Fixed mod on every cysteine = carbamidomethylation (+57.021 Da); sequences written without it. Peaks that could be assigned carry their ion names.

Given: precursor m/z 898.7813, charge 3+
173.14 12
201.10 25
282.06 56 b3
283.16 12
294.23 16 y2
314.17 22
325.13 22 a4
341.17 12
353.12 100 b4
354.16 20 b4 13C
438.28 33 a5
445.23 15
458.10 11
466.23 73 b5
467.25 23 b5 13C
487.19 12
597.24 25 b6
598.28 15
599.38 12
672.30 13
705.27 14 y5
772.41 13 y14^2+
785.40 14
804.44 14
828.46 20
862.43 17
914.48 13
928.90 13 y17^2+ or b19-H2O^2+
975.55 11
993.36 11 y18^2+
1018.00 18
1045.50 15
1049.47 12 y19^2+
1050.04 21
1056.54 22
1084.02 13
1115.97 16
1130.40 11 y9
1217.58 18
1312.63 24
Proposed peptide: [Gln->pyro-Glu]-QVAAIMLEALQGEGGIRPGDM[Oxidation]TYFK
Estimated confidence: 0.90
Calculated monoisotopic mass: 2693.3193 Da
Share of listed intensity explained: 53%
Cleavages seen: 9 of 24
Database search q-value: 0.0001
Protein match: Acetylornithine aminotransferase (argD, Q111I1)
Species: Trichodesmium erythraeum
Measured neutral mass: 2693.322 Da
Order not fixed by the main ion series: Q1-A3, E8-Q11, G12-I16, R17-D20, M21-Y23, F24-K25

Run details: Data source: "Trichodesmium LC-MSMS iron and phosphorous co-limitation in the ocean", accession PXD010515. Organism of origin: Trichodesmium erythraeum IMS101. Sample conditions: strain: IMS101. Peptides were generated by digestion with trypsin. Mass spectrometer used: Orbitrap Fusion. Fragment masses are of low resolution, good to about 0.5 m/z.